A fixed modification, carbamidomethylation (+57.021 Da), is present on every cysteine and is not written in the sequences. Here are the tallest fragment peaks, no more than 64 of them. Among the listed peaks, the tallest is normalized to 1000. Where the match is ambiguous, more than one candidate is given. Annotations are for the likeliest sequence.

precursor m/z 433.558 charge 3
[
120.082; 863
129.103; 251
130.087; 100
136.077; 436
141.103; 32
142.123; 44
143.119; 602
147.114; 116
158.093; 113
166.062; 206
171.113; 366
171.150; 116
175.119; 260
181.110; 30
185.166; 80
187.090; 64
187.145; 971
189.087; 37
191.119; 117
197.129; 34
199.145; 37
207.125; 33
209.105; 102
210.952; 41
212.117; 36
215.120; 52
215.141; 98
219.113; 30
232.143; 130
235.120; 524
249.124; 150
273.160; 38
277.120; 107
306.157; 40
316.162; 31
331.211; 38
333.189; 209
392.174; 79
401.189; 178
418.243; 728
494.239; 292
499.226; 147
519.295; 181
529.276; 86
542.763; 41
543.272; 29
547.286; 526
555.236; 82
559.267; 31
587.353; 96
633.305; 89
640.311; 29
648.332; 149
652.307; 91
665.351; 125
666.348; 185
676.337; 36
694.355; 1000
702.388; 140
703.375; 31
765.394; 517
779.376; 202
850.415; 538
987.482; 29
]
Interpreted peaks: 175.119 [y1 +R]; 232.143 [y2 +G]; 333.189 [y3 +T]; 519.295 [y5 +SV]; 648.332 [y6 +E]; 779.376 [y7 +M]; 850.415 [y8 +A]; 987.482 [y9 +H]; 494.239 [y9++]; 542.763 [y10++ +P]; 215.141 [b2 +TL]; 158.093 [y1-NH3]; 316.162 [y3-NH3]; 197.129 [b2-H2O]; 187.145 [a2]; 306.157 [int(PHA)]
Suggested sequence: TLPHAMESVTGR
Posterior probability: 0.99
Calculated monoisotopic mass: 1297.6449 Da | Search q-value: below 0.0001 | Observed mass: 1297.652 Da | Order not shown by the fragments: T1-L2, S8-V9

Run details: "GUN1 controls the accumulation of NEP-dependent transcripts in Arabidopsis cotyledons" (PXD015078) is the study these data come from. The analysed material came from Arabidopsis thaliana. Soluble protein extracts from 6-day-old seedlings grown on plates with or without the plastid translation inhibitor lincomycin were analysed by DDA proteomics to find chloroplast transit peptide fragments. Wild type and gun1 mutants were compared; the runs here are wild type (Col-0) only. Digestion of the proteins employed trypsin. Which instrument? Q Exactive.